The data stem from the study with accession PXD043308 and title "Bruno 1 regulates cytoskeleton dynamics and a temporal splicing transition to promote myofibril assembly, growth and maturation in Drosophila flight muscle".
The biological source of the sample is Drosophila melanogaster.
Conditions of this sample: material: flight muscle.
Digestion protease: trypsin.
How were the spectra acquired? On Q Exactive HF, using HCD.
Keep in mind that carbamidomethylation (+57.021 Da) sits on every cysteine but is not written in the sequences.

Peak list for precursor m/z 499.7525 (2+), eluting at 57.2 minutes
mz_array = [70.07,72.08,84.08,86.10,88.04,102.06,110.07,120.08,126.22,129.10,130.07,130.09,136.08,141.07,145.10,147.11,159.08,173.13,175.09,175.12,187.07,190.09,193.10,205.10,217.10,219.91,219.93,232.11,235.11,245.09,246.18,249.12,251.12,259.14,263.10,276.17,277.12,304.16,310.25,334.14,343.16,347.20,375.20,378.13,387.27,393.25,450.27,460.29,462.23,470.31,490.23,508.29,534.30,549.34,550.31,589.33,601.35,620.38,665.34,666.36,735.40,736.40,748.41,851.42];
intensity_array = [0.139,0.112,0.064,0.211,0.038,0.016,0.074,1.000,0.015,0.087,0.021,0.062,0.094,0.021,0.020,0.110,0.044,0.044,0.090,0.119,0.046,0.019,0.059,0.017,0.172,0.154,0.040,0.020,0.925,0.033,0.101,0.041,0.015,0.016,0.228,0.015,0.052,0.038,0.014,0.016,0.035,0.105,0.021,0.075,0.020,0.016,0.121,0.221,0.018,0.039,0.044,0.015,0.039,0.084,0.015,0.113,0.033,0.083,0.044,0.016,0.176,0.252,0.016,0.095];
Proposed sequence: FDFELATR
Confidence in the match: high, 99%
Modified residues: none; Matched intensity: 57%; Backbone bonds with an ion: 7 of 7; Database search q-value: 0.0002; Protein match: valine--tRNA ligase (ValRS-m, Q9VSR7); Protein positions: 345-352; Taxon: Drosophila melanogaster
Peak annotations: 175.12: y1, 276.17: y2, 347.20: y3, 460.29: y4, 589.33: y5, 736.40: y6, 851.42: y7, 263.10: b2, 259.14: y2-NH3, 245.09: b2-H2O, 235.11: a2, 249.12: internal-FE-CO, 277.12: internal-FE, 86.10: imm(L/I), 88.04: imm(D), 102.06: imm(E), 120.08: imm(F)
Another precursor seems to contribute: DFDAVGFVK (2+, m/z 499.25): 147.11: y1, 246.18: y2, 378.13: b3, 393.25: y3, 450.27: y4, 549.34: y5, 620.38: y6, 735.40: y7